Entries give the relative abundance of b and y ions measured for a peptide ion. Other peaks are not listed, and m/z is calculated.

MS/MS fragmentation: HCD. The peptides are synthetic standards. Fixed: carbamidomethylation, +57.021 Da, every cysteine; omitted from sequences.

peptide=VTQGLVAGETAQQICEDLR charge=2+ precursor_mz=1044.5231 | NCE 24
[1419.653, 100] y12
[1490.690, 82] y13
[1589.759, 56] y14
[692.303, 46] y5
[1233.589, 41] y10
[933.446, 29] y7
[1061.504, 28] y8
[944.465, 27] y17++
[1132.542, 26] y9
[499.287, 23] b5
[1362.632, 21] y11
[598.356, 20] b6
[386.203, 19] b4
[288.203, 18] y2
[805.387, 18] y6
[669.393, 18] b7
[175.119, 16] y1
[1155.600, 13] b12
[1283.659, 10] b13

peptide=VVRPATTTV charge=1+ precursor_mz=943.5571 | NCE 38
[844.489, 100] y8
[355.245, 55] b3
[589.319, 27] y6
[199.144, 17] b2

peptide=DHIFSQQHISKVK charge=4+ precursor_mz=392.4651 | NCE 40
[253.093, 100] b2
[366.177, 40] b3
[147.113, 30] y1
[246.181, 11] y2
[461.308, 9] y4
[574.392, 5] y5
[356.229, 5] y6++
[513.246, 4] b4
[711.451, 2] y6
[374.276, 2] y3
[600.278, 1] b5

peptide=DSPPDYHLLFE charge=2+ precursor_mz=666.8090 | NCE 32
[295.129, 100] y2
[565.779, 79] y9++
[1033.499, 45] y8
[148.060, 32] y1
[1130.552, 32] y9
[203.066, 15] b2
[1038.489, 12] b9
[821.419, 8] y6
[925.405, 8] b8
[517.253, 8] y8++
[658.356, 6] y5
[408.213, 5] y3
[812.321, 5] b7
[936.446, 4] y7
[521.297, 2] y4
[1185.557, 2] b10
[300.119, 1] b3

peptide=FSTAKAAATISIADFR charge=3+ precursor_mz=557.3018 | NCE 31
[708.367, 100] y6
[322.187, 89] y2
[508.251, 68] y4
[621.336, 32] y5
[849.446, 30] b9
[175.119, 17] y1
[748.393, 17] b15++
[748.399, 17] b8
[437.214, 15] y3
[821.452, 11] y7
[235.108, 10] b2
[677.362, 7] b7
[525.285, 6] b11++
[425.227, 5] b9++
[606.325, 5] b6
[535.287, 5] b5
[311.171, 4] y5++
[761.915, 4] y15++
[962.531, 4] b10
[354.687, 3] y6++
[922.499, 3] y8
[1049.563, 3] b11
[1064.573, 2] y10
[993.536, 2] y9
[667.875, 2] y13++
[411.229, 2] y7++
[219.111, 2] y3++
[1135.611, 2] y11

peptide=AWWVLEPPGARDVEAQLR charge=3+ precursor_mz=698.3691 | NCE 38
[654.855, 100] y12++
[175.119, 67] y1
[258.124, 35] b2
[775.918, 23] y14++
[487.299, 17] y4
[918.492, 15] y16++
[825.452, 13] y15++
[715.410, 11] y6
[606.328, 11] y11++
[616.341, 9] y5
[656.355, 8] b5
[830.437, 8] y7
[444.203, 7] b3
[288.203, 4] y2

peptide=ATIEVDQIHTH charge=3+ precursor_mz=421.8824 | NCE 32
[394.183, 100] y3
[257.124, 81] y2
[173.092, 72] b2
[156.077, 68] y1
[750.353, 62] y6
[375.680, 36] y6++
[507.267, 33] y4
[849.421, 32] y7
[425.214, 26] y7++
[978.464, 20] y8
[635.326, 18] y5
[489.736, 10] y8++
[318.167, 9] y5++
[197.595, 7] y3++
[129.066, 5] y2++
[415.219, 3] b4
[254.137, 3] y4++
[546.278, 2] y9++
[286.176, 1] b3
[514.287, 1] b5